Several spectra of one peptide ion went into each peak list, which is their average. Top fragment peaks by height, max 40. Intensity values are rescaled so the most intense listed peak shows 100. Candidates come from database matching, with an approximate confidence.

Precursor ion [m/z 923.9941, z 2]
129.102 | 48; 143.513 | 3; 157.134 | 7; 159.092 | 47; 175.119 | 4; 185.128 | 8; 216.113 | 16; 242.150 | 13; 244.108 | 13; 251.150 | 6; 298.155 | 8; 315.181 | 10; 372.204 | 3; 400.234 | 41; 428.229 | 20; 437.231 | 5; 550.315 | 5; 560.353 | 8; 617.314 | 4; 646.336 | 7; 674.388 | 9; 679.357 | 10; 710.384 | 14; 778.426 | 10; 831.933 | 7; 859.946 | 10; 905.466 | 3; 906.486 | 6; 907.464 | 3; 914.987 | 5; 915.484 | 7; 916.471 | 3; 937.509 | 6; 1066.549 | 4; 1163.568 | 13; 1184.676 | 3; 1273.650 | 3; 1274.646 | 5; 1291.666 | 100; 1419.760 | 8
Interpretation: ALGWKPQETFESGIRK, probability 90%
Modifications: none; Monoisotopic mass: 1845.9737 Da; Bond coverage: 7 of 15; Residues whose order the peaks leave open: A1-L2, P6-Q7, T9-E11, S12-K16
What each peak is:
129.102 | 48 [y1-H2O]; 143.513 | 3 [none]; 157.134 | 7 [a2]; 159.092 | 47 [immonium W]; 175.119 | 4 [none]; 185.128 | 8 [b2]; 216.113 | 16 [int GW-CO]; 242.150 | 13 [b3]; 244.108 | 13 [int GW]; 251.150 | 6 [none]; 298.155 | 8 [none]; 315.181 | 10 [int WK]; 372.204 | 3 [int GWK]; 400.234 | 41 [a4]; 428.229 | 20 [b4]; 437.231 | 5 [none]; 550.315 | 5 [none]; 560.353 | 8 [y5]; 617.314 | 4 [none]; 646.336 | 7 [y11 2+]; 674.388 | 9 [none]; 679.357 | 10 [none]; 710.384 | 14 [y12 2+]; 778.426 | 10 [none]; 831.933 | 7 [y14 2+]; 859.946 | 10 [none]; 905.466 | 3 [none]; 906.486 | 6 [none]; 907.464 | 3 [none]; 914.987 | 5 [precursor-H2O 2+]; 915.484 | 7 [precursor-NH3 2+]; 916.471 | 3 [none]; 937.509 | 6 [y8]; 1066.549 | 4 [y9]; 1163.568 | 13 [none]; 1184.676 | 3 [none]; 1273.650 | 3 [y11-H2O]; 1274.646 | 5 [y11-NH3]; 1291.666 | 100 [y11]; 1419.760 | 8 [y12]

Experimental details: Sampled organism(s): Escherichia coli. MS2 fragmentation method: HCD.